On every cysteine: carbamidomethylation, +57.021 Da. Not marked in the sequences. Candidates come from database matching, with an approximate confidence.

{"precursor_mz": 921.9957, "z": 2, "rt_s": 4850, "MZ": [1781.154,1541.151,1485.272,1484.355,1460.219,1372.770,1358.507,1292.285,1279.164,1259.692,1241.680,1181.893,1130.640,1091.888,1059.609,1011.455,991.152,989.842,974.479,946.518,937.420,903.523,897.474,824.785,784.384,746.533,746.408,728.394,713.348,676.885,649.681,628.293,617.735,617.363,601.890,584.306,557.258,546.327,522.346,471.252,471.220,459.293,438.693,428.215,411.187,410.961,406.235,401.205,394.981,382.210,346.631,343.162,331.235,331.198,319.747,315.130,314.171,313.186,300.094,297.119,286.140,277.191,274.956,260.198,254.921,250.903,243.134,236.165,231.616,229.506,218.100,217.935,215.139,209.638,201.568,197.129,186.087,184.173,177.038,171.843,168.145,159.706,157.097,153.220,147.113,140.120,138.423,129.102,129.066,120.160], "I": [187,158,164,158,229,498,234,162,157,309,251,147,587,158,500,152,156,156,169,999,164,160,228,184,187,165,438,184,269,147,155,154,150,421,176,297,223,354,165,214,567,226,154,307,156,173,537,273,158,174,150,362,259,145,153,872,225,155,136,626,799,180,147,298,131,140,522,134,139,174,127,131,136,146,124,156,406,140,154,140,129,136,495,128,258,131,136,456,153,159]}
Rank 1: [+43.0058]-LEGQLEALSLEASQALK, probability 99%
Modifications: carbamylation on the N-terminus; Formula: C79H135N21O29; Calculated mass: 1841.9735 Da; Explained intensity: 57%; From protein: Golgin subfamily A member 3 (GOLGA3, Q08378); Location: 417-433; Neutral mass: 1841.977 Da
Ion assignments: y1 = 147.113 | y2 = 260.198 | y3 = 331.235 | y4 = 459.293 | y5 = 546.327 | y6 = 617.363 | y7 = 746.408 | y9 = 946.518 | y10 = 1059.609 | y11 = 1130.640 | y12 = 1259.692 | y13 = 1372.770 | b1 = 157.097 | b2 = 286.140 | b3 = 343.162 | b4 = 471.220 | b5 = 584.306 | b6 = 713.348 | b7 = 784.384 | b8 = 897.474 | y7-18 = 728.394 | y12-18 = 1241.680 | a1 = 129.102 | GQ internal = 186.087 | LE-28 internal = 215.139 | LE internal = 243.134 | EGQ-18 internal = 297.119 | QAL internal = 313.186 | LEA internal = 314.171 | EGQ internal = 315.130 | EALS internal = 401.205 | EGQL internal = 428.215

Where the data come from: This one is from Homo sapiens. Conditions of this sample: clinical group: histologically normal; time: adult; material: CD4+ T cells; extract: basic reversed-phase peptide fractionation; method: basic reversed-phase fractionation, LTQ Orbitrap Elite; fraction: 22. enzyme=trypsin. Fragmentation technique: HCD.